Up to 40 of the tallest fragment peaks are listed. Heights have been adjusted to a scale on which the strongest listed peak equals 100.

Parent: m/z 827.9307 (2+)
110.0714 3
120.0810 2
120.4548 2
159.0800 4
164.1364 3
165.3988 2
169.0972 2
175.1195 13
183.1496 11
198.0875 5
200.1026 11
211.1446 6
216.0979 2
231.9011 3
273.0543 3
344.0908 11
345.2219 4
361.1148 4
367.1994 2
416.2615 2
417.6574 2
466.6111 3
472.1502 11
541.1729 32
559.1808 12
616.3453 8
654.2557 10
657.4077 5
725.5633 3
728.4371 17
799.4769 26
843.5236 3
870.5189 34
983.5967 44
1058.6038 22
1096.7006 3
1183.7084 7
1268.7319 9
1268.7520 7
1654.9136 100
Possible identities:
1. C[Pyro-carbamidomethyl]EAQSLIAAAQLAGLR (prob. 75%)
Measured neutral mass: 1653.847 Da
Identified fragments:
y1 175.1195
int(QS-H2O) 198.0875
int(AQ) 200.1026
int(QS) 216.0979
b2 273.0543
b3 344.0908
y3 345.2219
y4 416.2615
b4 472.1502
b5-H2O 541.1729
b5 559.1808
b6-H2O 654.2557
y6 657.4077
y7 728.4371
y8 799.4769
y9 870.5189
y10 983.5967
y11 1096.7006
y12 1183.7084

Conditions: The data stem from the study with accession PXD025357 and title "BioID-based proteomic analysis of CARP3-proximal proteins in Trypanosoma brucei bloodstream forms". Sample from Trypanosoma brucei. The sample: material: cells; time: bloodstream form. The proteins had been digested by trypsin. Instrument of acquisition: Q Exactive. Multiply charged fragments may be listed at their singly charged m/z, since the data were charge-deconvoluted.